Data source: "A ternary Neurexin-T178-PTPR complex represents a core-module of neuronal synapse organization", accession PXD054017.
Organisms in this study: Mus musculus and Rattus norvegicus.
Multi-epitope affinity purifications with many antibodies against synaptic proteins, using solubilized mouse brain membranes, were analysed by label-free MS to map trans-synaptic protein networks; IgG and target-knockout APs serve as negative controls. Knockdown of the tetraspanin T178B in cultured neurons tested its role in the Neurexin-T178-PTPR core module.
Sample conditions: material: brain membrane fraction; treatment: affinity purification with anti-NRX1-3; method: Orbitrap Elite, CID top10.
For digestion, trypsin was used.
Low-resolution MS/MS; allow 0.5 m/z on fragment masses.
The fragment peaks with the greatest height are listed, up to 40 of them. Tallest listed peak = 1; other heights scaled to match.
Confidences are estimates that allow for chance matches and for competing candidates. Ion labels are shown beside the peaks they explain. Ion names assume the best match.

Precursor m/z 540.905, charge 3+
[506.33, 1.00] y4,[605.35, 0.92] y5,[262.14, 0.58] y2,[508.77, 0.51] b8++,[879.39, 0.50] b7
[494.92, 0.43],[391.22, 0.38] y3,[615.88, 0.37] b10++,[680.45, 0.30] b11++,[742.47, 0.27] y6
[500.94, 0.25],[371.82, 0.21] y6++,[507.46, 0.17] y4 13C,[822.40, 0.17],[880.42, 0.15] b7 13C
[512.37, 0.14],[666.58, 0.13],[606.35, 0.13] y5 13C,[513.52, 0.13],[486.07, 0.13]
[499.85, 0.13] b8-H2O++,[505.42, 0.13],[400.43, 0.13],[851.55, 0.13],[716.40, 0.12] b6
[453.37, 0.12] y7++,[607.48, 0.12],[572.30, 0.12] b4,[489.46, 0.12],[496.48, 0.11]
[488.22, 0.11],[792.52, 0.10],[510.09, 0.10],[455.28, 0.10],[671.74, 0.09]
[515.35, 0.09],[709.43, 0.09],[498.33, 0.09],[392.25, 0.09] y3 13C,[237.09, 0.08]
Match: (cam)-NRDEGSYHVDESR
Confidence: 50%
Next best: NRDE(cam)GSYHVDESR, probability 10%; NRD(cam)EGSYHVDESR, probability 10%
Precursor neutral mass: 1619.693 Da